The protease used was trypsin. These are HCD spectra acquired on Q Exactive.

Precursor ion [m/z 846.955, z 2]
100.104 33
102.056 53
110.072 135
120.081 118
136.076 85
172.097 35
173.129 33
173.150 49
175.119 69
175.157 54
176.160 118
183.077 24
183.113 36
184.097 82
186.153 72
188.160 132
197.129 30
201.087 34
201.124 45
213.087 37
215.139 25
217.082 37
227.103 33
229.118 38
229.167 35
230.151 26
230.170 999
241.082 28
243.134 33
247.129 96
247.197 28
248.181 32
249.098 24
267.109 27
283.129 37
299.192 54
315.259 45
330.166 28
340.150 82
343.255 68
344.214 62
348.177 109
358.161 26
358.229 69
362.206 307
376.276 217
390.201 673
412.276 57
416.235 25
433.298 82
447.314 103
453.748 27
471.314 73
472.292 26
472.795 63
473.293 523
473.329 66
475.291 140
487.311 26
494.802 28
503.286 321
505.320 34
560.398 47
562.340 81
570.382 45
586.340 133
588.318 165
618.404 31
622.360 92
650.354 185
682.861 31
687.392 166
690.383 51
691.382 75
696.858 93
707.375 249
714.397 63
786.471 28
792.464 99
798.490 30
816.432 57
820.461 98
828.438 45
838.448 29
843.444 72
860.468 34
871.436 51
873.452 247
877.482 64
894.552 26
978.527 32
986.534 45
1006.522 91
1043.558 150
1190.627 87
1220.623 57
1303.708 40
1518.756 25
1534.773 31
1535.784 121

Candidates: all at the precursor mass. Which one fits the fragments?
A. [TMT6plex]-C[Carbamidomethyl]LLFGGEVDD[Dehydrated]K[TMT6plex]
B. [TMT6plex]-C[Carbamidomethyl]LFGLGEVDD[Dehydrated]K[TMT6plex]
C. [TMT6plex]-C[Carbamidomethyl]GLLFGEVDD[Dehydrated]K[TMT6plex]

B - [TMT6plex]-C[Carbamidomethyl]LFGLGEVDD[Dehydrated]K[TMT6plex].

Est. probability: 90%
Annotation:
* 376.276 = y_1
* 473.293 = y_2
* 588.318 = y_3
* 687.392 = y_4
* 816.432 = y_5
* 873.452 = y_6
* 986.534 = y_7
* 1043.558 = y_8
* 1190.627 = y_9
* 1303.708 = y_10
* 390.201 = b_1
* 503.286 = b_2
* 650.354 = b_3
* 707.375 = b_4
* 820.461 = b_5
* 877.482 = b_6
* 1006.522 = b_7
* 1220.623 = b_9
* 362.206 = a_1
* 475.291 = a_2
* 622.360 = a_3
* 792.464 = a_5
* 978.527 = a_7
* 838.448 = precursor-NH3++
* 201.124 = int EV-CO
* 229.118 = int EV
* 102.056 = imm(E)
* 120.081 = imm(F)
* 230.170 = tag ion